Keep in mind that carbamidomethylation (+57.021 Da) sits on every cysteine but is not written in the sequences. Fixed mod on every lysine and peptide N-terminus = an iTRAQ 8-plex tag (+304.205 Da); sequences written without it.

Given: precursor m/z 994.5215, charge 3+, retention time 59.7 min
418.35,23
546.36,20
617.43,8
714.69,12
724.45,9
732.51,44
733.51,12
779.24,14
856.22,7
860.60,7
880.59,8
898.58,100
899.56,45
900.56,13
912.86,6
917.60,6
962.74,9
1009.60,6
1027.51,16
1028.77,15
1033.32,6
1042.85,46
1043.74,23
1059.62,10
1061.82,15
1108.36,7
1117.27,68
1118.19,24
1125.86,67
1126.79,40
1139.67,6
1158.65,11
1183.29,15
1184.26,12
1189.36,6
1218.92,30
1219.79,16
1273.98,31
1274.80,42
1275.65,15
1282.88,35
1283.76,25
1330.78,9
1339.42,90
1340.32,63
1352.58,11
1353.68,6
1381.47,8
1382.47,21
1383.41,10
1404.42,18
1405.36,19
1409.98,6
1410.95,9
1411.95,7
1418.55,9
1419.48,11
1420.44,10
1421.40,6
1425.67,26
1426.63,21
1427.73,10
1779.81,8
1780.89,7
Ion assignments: y(8) (898.58), y(9) +E (1027.51), y(13) (1425.67), y(15)^2 +RE (856.22), y(16)^2 +L (912.86), y(19)^2 +AAV (1033.32), y(20)^2 +G (1061.82), y(21)^2 +Q (1125.86), y(22)^2 +D (1183.29), y(23)^2 +A (1218.92), y(24)^2 +Q (1282.88), b(1) +L (418.35), b(2) +Q (546.36), b(3) +A (617.43), b(4) +D (732.51), b(5) +Q (860.60), b(6) +G (917.60), b(8) +AA (1059.62), b(9) +V (1158.65), b(11)^2 +LR (714.69), b(12)^2 +E (779.24), b(17)^2 (1042.85), b(19)^2 +PP (1139.67), b(20)^2 +V (1189.36), b(24)^2 (1404.42), y(9)-H2O (1009.60), b(11)-H2O (1409.98), b(4) M+1 (733.51), y(8) M+1 (899.56), y(13) M+1 (1426.63)
Peptide candidates:
#1 LQADQGAAVLREPATEEPPVVSEDR (prob. 99%)
PTMs: only the fixed ones; Molecular formula: C120[13C]7H209N36[15N]O45; Theoretical neutral mass: 2980.5408 Da; Error: +0.6 ppm; Bond coverage: 16 of 24; From protein: Phosphatidylinositol 4-kinase type 2-beta (Pi4k2b, Q5XIL2); Residues: 49-73; Observed mass: 2980.543 Da; Order taken from the database: P13-E16, V21-D24

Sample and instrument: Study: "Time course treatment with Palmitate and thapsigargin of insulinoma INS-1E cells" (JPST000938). The sample analysed here came from Rattus rattus. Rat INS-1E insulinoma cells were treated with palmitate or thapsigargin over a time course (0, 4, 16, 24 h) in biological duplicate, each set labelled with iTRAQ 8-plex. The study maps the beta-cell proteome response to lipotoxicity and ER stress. Experimental condition: material: INS-1E insulinoma cells; strain: INS-1E. For digestion, trypsin was used. Peptides were fragmented with CID and the spectra were recorded on LTQ Orbitrap Velos. Fragment masses are of low resolution, good to about 0.5 m/z.